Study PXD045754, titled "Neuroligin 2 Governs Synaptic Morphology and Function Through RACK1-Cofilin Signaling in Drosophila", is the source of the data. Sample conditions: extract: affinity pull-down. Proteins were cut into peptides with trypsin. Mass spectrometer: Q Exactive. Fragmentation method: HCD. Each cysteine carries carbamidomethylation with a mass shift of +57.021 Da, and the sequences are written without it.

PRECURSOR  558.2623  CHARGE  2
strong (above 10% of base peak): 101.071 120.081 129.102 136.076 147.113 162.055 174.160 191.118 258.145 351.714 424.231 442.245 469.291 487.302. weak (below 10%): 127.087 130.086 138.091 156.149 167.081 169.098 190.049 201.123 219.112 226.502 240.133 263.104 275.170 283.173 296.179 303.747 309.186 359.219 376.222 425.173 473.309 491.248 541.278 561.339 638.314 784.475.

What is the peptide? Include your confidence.
#1 AFQMFDTQK 99%

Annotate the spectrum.
147.11 [y1+]; 275.17 [y2+]; 376.22 [y3+]; 491.25 [y4+]; 638.31 [y5+]; 219.11 [b2+]; 129.10 [y1-H2O+]; 130.09 [y1-NH3+]; 258.15 [y2-NH3+]; 191.12 [a2+]; 101.07 [imm Q]; 120.08 [imm F]

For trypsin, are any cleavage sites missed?
None.

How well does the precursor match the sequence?
The deviation from the calculated m/z of 558.2631 is -1.5 ppm.